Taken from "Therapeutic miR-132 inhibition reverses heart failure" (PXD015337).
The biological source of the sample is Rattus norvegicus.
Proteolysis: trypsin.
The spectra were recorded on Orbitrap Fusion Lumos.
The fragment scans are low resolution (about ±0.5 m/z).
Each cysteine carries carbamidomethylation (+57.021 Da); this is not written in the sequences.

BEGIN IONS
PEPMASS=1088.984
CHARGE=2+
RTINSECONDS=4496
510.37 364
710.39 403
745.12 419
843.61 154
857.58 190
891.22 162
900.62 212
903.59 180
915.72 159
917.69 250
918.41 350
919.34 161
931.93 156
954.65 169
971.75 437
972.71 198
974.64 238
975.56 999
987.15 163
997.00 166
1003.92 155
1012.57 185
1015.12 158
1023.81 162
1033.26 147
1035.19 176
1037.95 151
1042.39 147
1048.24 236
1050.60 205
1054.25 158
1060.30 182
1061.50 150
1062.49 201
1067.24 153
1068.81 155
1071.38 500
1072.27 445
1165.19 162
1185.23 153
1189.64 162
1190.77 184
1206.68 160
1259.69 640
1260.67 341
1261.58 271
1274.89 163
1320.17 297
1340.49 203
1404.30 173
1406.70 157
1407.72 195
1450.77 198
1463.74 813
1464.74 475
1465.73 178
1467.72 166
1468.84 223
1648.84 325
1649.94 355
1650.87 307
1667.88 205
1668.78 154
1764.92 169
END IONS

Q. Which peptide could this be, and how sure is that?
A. NIDADGQGFCQGGFSIDFTK (99%)

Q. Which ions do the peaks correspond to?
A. y4 at 510.37, y6 at 710.39, y7 at 857.58, b9-H2O at 900.62, b9 at 918.41, b9 M+1 at 919.34, y9 at 971.75, y9 M+1 at 972.71, y18++ at 975.56, b11-NH3 at 1189.64, b11 at 1206.68, y11 at 1259.69, y11 M+1 at 1260.67, y12 at 1406.70, b14-NH3 at 1450.77, y13 at 1463.74, y13 M+1 at 1464.74, b14 at 1467.72, y15 at 1648.84, y15 M+1 at 1649.94, b16 at 1667.88, b16 M+1 at 1668.78, b17-H2O at 1764.92

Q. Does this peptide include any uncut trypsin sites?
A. No missed sites.

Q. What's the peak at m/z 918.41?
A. The peak at m/z 918.41 is assigned to b9, which represents the first 9 residues (NIDADGQGF), charge 1+.